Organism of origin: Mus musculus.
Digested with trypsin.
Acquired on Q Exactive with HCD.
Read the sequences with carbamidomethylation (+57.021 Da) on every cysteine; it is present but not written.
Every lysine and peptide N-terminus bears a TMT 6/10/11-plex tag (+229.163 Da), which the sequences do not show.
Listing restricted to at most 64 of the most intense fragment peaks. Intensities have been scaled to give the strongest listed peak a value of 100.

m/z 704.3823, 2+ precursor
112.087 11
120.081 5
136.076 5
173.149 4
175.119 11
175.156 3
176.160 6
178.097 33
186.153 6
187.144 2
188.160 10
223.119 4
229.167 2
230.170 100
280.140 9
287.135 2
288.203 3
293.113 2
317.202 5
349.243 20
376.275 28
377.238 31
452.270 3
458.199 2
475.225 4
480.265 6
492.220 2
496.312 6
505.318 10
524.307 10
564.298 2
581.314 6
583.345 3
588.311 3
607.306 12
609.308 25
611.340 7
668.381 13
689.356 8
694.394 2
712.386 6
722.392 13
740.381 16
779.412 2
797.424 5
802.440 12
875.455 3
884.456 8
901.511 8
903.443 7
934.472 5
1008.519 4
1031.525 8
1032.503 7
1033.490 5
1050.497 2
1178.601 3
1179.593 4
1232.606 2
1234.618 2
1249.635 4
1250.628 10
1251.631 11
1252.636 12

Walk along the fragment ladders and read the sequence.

With m/z 704.3823 and charge 2+, the precursor has a neutral mass of 1406.750 Da.

y ladder, starting at 19.018 for water plus a proton, read from the C-terminus:
y1 376.275: +357.257 = K(+229.16)
y2 505.318: +129.043 = E
y3 668.381: +163.063 = Y
y4 797.424: +129.043 = E
y5 884.456: +87.032 = S
y6 1031.525: +147.069 = F
Difference between MH+ and the last y ion: 376.23 = F with the terminal +229.16

b ions, from the N-terminus, starting at a proton (1.007):
b1 377.238: +376.231 = F with the terminal +229.16
b2 524.307: +147.069 = F
b3 611.340: +87.033 = S
b4 740.381: +129.041 = E
b5 903.443: +163.062 = Y
From: last b ion; to: whole peptide (MH+ - H2O); difference: 486.30 = a gap that may be E + K(+229.16) (this step gives no order)

Sequence matched: FFSEYEK (theoretical mass 1406.749 Da).

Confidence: 99%
Fragment matches: y1+ (376.28), y2+ (505.32), y3+ (668.38), y4+ (797.42), y5+ (884.46), y6+ (1031.53), b1+ (377.24), b2+ (524.31), b3+ (611.34), b4+ (740.38), b5+ (903.44), y4-H2O+ (779.41), a1+ (349.24), a2+ (496.31), a3+ (583.35), a4+ (712.39), a5+ (875.46), imm F (120.08), imm Y (136.08), tag ion (230.17)